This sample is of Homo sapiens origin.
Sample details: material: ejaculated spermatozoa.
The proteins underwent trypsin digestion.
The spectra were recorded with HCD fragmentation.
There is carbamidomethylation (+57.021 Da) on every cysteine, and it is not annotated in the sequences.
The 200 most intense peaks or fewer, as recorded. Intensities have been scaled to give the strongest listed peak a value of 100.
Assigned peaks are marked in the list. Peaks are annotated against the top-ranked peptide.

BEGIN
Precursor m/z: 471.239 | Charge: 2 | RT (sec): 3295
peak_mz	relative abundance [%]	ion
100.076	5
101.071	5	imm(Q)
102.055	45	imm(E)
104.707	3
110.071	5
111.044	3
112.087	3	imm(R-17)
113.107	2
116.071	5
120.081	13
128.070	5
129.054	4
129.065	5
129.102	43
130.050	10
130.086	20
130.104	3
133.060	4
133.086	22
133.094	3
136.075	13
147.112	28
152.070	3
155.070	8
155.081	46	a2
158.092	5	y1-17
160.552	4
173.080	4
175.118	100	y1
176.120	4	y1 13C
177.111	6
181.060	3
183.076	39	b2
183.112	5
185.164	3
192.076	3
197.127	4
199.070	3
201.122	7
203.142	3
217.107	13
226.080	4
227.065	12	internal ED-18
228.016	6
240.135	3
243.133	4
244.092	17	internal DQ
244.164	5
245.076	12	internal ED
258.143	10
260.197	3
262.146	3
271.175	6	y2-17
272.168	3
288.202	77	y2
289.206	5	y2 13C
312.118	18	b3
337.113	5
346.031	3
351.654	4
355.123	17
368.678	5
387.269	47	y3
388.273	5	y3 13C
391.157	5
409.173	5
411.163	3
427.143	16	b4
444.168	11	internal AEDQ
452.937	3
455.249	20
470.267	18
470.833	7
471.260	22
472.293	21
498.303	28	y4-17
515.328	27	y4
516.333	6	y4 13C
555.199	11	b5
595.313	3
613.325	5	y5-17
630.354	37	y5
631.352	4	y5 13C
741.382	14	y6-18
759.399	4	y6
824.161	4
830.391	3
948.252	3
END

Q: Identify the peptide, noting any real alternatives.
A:
1. [Gln->pyro-Glu]-QAEDQVLR, secure, 99%

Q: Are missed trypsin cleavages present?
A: Missed sites: 0.

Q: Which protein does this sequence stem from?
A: [F-actin]-monooxygenase MICAL1 (MICAL1, Q8TDZ2), residues 1028 to 1035.

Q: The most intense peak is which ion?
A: What appears at m/z 175.118 is y1, namely the last residue (R), charge 1+.